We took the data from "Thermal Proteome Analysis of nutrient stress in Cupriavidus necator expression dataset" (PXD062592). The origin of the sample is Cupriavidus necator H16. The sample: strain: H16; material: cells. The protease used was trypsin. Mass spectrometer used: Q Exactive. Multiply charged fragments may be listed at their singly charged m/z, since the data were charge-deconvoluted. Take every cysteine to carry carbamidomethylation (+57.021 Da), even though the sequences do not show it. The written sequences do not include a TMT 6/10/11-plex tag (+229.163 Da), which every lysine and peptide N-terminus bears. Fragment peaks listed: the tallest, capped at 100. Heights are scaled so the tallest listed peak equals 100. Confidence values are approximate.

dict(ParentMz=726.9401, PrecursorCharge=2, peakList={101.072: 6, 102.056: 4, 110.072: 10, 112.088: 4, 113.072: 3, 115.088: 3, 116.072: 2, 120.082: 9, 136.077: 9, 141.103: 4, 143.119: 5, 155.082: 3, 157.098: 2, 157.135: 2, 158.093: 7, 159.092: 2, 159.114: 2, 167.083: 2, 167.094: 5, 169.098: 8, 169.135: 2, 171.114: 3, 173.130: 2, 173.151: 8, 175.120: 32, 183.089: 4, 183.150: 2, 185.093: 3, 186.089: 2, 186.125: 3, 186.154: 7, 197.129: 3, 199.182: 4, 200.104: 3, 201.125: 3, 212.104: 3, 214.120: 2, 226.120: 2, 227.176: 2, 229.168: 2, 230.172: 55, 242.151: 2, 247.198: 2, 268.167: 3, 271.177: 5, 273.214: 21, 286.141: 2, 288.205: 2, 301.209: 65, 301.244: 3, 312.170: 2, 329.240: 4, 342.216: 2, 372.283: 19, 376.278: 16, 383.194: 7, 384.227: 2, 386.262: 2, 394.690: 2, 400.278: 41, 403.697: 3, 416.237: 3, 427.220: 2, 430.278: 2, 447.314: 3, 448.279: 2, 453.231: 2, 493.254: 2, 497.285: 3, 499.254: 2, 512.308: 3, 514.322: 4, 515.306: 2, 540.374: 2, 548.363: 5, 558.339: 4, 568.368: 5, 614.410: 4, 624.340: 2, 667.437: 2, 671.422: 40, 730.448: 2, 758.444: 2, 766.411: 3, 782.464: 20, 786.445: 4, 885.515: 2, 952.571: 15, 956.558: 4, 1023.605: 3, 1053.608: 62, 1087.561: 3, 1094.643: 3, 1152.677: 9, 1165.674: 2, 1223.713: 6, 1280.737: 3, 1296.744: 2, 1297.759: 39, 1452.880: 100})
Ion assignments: y1 +R 175.120 | y2 +I 288.205 | y4 +AA 430.278 | y6 +GA 558.339 | y7 +L 671.422 | y8 +D 786.445 | y9 +V 885.515 | y10 +A 956.558 | y11 +P 1053.608 | y12 +V 1152.677 | b1 +A 301.209 | b2 +V 400.278 | b4 +PA 568.368 | b5 +V 667.437 | b6 +D 782.464 | b8 +LG 952.571 | b9 +A 1023.605 | b10 +A 1094.643 | b11 +A 1165.674 | y1-NH3 158.093 | y2-NH3 271.177 | y3-NH3 342.216 | a1 273.214 | a2 372.283 | a4 540.374 | p 1452.880 | PA-CO internal 141.103 | AV-CO internal 143.119 | PA internal 169.098 | VP-CO internal 169.135 | AV internal 171.114 | VP internal 197.129 | GAA internal 200.104 | AAA internal 214.120 | LGA internal 242.151 | VPA internal 268.167 | AVD internal 286.141 | PAVD internal 383.194 | imm. R-NH3 112.088 | whole tag 230.172
Best hit: AVPAVDLGAAAIR (very strong, 99%)
Calculated monoisotopic mass: 1451.8663 Da
Error: -0.5 ppm
Share of listed intensity explained: 70%
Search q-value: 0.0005
Protein match: Acetyl-CoA acetyltransferase (H16_A1713, Q0K0C1)
Taxon: Cupriavidus necator
Observed mass: 1451.866 Da